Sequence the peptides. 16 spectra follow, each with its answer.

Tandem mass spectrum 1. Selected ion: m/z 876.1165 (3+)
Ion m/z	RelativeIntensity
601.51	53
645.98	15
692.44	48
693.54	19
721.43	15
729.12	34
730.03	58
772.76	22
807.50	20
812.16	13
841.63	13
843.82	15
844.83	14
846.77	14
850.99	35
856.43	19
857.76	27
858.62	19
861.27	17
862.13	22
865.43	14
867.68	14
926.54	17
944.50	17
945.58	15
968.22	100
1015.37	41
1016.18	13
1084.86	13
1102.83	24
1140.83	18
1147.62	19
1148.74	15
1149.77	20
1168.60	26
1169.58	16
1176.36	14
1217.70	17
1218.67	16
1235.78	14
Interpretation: VNVERAQEIEQETRHDVVAFTR
How sure: 0.90
Modified residues: none; Theoretical neutral mass: 2625.3259 Da; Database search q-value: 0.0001
Assignments:
y10^2	601.51
b16^3	645.98
y6	692.44
y6 13C	693.54
y18^3	729.12
y12^2	730.03
y7	807.50
y14^2	850.99
b8	926.54
y8	944.50
b16^2	968.22
y17^2	1015.37
b19^2	1102.83
b10	1168.60
b10 13C	1169.58
b20^2	1176.36
b21-H2O^2	1217.70

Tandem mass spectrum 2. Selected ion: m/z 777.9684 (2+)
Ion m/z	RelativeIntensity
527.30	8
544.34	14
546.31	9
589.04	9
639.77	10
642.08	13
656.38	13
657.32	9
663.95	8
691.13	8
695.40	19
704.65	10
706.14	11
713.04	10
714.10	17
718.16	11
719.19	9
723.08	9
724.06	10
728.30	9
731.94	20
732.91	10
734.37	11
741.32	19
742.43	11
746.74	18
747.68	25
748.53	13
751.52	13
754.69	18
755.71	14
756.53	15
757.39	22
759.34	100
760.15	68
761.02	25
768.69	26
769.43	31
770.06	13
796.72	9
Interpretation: RTVGLELLEKGIAR
How sure: 0.90
Modified residues: none; Theoretical neutral mass: 1553.9253 Da; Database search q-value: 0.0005
Assignments:
y5	544.34
b6	656.38

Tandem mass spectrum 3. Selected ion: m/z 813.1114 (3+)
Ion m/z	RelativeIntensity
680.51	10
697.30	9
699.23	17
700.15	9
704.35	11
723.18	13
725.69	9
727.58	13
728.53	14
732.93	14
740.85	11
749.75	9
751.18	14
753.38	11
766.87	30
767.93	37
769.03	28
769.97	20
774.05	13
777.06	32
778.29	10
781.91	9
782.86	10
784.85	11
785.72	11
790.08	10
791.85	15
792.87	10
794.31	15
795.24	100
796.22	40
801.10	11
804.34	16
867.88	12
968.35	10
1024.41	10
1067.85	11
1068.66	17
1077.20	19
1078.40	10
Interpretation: AVVVQEAQRQAGVGAAVVAELSER
How sure: 0.90
Modified residues: none; Theoretical neutral mass: 2436.3085 Da; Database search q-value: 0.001
Assignments:
b7 or b14^2	697.30
y6	704.35
b15^2	732.93
b21^2	1024.41
b22^2	1067.85

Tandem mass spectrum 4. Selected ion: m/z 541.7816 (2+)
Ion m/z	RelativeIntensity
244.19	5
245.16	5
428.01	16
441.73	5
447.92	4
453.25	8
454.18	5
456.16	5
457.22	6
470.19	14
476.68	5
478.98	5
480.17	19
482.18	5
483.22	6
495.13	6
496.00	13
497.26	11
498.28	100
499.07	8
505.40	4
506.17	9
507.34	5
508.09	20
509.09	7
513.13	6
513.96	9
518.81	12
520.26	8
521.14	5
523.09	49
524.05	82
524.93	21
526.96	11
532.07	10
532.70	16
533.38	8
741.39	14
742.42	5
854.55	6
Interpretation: DLINM(ox)IGYK
How sure: 0.90
Modified residues: oxidation on M5; Theoretical neutral mass: 1081.5478 Da; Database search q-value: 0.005
Assignments:
y7^2	428.01
b4	456.16
y4	480.17
parent-H2O^2	532.70
y6	741.39
y6 13C	742.42
y7	854.55

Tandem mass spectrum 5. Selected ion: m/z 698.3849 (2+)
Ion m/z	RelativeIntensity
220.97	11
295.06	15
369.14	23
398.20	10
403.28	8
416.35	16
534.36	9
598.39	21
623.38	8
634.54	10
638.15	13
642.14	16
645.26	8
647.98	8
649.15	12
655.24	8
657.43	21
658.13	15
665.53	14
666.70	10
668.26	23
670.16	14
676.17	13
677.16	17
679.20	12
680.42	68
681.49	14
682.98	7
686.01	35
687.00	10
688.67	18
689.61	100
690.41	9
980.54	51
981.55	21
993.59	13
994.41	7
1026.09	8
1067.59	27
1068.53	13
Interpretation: LSKSPAFFDKQK
How sure: 0.99
Modified residues: none; Theoretical neutral mass: 1394.7558 Da; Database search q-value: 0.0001
Assignments:
y3	403.28
b4	416.35
y9^2	534.36
y10^2	598.39
y11^2	642.14
y5	665.53
parent-H2O^2	689.61
y8	980.54
y8 13C	981.55
b9	993.59
b9 13C	994.41
y9	1067.59
y9 13C	1068.53

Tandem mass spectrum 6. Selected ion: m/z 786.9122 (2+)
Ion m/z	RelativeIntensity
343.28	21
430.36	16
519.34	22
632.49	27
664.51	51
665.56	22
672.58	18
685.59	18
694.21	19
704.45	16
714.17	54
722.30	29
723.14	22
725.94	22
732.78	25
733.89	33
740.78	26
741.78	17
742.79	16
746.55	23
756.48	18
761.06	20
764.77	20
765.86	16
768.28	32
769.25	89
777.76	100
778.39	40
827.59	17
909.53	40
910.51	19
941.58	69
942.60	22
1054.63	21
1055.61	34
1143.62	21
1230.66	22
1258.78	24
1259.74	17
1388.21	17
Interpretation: GKEGFINYPHSPVK
How sure: 0.99
Modified residues: none; Theoretical neutral mass: 1571.8096 Da; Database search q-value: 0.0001
Assignments:
y3	343.28
y4	430.36
b5	519.34
b6	632.49
y6	664.51
y6 13C	665.56
y12-H2O^2	685.59
b13^2	714.17
b7	746.55
parent-H2O^2	777.76
y7	827.59
b8	909.53
b8 13C	910.51
y8	941.58
y8 13C	942.60
y9	1054.63
b10	1143.62
b11	1230.66
y11	1258.78
y11 13C	1259.74

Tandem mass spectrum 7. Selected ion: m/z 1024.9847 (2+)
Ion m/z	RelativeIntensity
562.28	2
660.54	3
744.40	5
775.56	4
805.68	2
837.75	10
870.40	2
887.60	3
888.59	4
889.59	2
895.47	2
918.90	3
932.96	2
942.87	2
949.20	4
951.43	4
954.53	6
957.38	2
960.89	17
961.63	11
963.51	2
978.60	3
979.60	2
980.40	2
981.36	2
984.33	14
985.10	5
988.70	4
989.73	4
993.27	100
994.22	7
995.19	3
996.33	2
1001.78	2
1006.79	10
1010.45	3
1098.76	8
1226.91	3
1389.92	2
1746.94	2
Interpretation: LM(ox)DADM(ox)NQPILDELDKR
How sure: 0.99
Modified residues: oxidation on M2 and oxidation on M6; Theoretical neutral mass: 2047.9554 Da; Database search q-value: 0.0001
Assignments:
b5	562.28
y5	660.54
y6	775.56
y14^2	837.75
y7	888.59
y7 13C	889.59
b8	951.43
y8	1001.78
y9	1098.76
y10	1226.91
b15	1746.94

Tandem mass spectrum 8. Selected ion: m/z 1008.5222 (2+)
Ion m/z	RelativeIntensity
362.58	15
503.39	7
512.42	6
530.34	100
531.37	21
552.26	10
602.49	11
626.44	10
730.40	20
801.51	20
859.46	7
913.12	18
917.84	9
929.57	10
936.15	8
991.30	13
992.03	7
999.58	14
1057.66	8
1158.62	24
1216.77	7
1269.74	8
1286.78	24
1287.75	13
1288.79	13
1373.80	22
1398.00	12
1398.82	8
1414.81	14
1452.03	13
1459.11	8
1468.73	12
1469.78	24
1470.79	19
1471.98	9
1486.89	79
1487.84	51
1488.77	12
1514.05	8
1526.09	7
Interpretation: KSSAEVQQTQQASIPASQK
How sure: 0.99
Modified residues: none; Theoretical neutral mass: 2015.0283 Da; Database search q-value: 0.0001
Assignments:
y3	362.58
b5	503.39
y5-H2O	512.42
y5	530.34
y5 13C	531.37
b6	602.49
y6-NH3	626.44
y7 or b7	730.40
y8	801.51
y9	929.57
parent-H2O^2	999.58
y10	1057.66
y11	1158.62
b12-NH3 or y12-NH3	1269.74
y12 or b12	1286.78
b13	1373.80
y13	1414.81
b14-H2O	1468.73
b14-NH3	1469.78
b14-NH3 13C	1470.79
b14	1486.89
b14 13C	1487.84
y14	1514.05

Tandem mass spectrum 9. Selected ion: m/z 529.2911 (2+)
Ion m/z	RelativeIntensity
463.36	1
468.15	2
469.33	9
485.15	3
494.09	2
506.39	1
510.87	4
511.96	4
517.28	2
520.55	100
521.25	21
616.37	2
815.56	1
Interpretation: QNAKVNVER
How sure: 0.90
Modified residues: none; Theoretical neutral mass: 1056.5676 Da; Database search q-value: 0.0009
Assignments:
parent-H2O^2	520.55
parent-NH3^2	521.25

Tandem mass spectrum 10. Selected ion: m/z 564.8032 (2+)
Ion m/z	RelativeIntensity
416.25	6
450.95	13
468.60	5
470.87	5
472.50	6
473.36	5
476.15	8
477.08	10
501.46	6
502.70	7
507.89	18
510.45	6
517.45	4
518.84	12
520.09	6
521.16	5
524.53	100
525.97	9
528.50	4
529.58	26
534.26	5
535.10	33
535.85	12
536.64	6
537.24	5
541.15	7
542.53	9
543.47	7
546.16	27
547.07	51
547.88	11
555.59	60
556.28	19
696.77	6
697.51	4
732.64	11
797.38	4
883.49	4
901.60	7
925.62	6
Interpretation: LNGDEALAVAR
How sure: 0.99
Modified residues: none; Theoretical neutral mass: 1127.5935 Da; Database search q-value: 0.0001
Assignments:
y4	416.25
y5	529.58
parent-H2O^2	555.59
y9	901.60

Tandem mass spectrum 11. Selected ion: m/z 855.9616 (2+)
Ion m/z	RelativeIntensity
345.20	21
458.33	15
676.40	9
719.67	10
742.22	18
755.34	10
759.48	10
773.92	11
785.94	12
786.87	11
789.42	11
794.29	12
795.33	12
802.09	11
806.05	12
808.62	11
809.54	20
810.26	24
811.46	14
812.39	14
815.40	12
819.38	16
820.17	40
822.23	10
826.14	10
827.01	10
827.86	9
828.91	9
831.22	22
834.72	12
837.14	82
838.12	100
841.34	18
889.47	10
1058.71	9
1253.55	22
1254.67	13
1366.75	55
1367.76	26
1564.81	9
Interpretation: AIQFADIYLM(ox)ALPTK
How sure: 0.99
Modified residues: oxidation on M10; Theoretical neutral mass: 1709.9062 Da; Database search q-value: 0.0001
Assignments:
y3	345.20
y4	458.33
y6	676.40
b7	759.48
y7	789.42
y14^2	820.17
b11	1253.55
b11 13C	1254.67
b12	1366.75
b12 13C	1367.76
b14	1564.81

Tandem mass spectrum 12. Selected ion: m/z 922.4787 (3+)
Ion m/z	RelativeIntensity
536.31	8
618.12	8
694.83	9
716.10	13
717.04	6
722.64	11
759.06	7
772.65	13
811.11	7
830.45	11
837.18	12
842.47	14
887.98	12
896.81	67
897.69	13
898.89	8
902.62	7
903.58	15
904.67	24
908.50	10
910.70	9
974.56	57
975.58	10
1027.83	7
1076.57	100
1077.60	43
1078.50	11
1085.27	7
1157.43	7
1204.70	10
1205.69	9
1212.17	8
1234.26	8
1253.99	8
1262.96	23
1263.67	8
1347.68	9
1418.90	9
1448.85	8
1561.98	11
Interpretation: LGVRGDFNDPYITLKPEYEAAQIR
How sure: 0.90
Modified residues: none; Theoretical neutral mass: 2764.4184 Da; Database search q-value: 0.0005
Assignments:
b10^2	536.31
b11^2	618.12
b13-H2O^2	716.10
b14-H2O^2	772.65
b8-NH3	842.47
y15^2	896.81
b9	974.56
b9 13C	975.58
y9	1076.57
y9 13C	1077.60
y10	1204.70
y10 13C	1205.69
b12	1347.68
y12	1418.90
b13	1448.85
b14	1561.98

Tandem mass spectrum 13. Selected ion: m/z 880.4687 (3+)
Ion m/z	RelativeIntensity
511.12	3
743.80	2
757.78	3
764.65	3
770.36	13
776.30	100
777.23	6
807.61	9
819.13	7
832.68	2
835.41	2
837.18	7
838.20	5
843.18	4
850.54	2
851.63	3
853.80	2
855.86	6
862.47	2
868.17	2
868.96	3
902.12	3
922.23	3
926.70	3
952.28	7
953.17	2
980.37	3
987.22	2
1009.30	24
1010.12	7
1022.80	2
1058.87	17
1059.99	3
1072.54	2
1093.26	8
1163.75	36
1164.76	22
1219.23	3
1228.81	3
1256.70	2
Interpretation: LAEPIVNTETGEIVVEEGTVLDRR
How sure: 0.90
Modified residues: none; Theoretical neutral mass: 2638.3814 Da; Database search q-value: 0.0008
Assignments:
y21^3	776.30
y17^2	952.28
y18^2	1009.30
y19^2	1058.87
y21^2	1163.75

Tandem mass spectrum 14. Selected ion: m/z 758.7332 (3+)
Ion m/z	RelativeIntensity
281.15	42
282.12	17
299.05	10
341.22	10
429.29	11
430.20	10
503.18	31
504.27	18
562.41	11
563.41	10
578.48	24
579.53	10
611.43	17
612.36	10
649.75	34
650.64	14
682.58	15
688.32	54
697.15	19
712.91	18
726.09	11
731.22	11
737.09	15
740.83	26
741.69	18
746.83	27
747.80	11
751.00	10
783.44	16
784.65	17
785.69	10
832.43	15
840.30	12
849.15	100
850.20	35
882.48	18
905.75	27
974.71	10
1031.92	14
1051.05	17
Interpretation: VIDHIGAGSVSDKLVGDHEAVR
How sure: 0.90
Modified residues: none; Theoretical neutral mass: 2273.1764 Da; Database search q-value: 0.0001
Assignments:
y10^2	562.41
b5	578.48
b5 13C	579.53
y5	611.43
y19^3	649.75
b14^2	697.15
y13^2	712.91
y21^3	726.09
y7	783.44
b17^2 or b9-H2O	832.43
y17^2	849.15
y8	882.48
y18^2	905.75
y20^2	1031.92

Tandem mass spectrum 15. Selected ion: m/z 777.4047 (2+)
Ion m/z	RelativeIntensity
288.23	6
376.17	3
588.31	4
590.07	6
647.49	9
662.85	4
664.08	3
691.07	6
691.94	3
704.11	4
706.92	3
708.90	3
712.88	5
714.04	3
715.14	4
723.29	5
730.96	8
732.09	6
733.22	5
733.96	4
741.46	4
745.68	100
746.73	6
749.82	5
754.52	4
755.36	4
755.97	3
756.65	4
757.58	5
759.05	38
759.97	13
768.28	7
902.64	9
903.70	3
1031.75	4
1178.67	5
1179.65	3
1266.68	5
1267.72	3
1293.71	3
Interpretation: M(ox)LDFEKPLFEIR
How sure: 0.99
Modified residues: oxidation on M1; Theoretical neutral mass: 1552.7960 Da; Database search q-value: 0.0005
Assignments:
y2	288.23
b3	376.17
y9^2	590.07
y10^2	647.49
y11^2	704.11
y6-NH3	757.58
y7	902.64
y7 13C	903.70
y8	1031.75
y9	1178.67
y9 13C	1179.65
b10	1266.68
b10 13C	1267.72
y10	1293.71

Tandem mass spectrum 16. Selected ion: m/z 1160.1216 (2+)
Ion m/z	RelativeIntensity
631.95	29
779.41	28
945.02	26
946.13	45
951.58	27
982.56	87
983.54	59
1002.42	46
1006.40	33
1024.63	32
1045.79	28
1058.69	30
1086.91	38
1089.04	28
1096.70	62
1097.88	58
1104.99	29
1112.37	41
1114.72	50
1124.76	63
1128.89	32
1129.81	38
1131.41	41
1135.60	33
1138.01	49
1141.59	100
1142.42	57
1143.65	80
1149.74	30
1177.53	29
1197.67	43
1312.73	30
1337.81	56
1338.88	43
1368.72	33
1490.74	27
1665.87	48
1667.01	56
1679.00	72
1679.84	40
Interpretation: ILEAINPEKDVDGFHPINIGK
How sure: 0.90
Modified residues: none; Theoretical neutral mass: 2318.2270 Da; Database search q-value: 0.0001
Assignments:
b17^2	945.02
y9	982.56
y9 13C	983.54
b19^2	1058.69
b12	1337.81
b12 13C	1338.88
y15	1665.87
y15 13C	1667.01
b15	1679.00
b15 13C	1679.84

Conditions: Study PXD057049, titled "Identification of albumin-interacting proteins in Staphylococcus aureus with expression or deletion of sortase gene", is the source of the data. Source species: Staphylococcus aureus. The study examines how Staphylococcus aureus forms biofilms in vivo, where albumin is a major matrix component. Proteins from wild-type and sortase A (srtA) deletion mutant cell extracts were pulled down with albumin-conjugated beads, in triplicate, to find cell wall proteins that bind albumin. Recorded for this sample: genotype: srtA deletion; treatment: albumin bait; extract: albumin pull-down. The digest was prepared with trypsin. Setup: LTQ Orbitrap Elite, CID. Fragment m/z values are accurate only to about 0.5.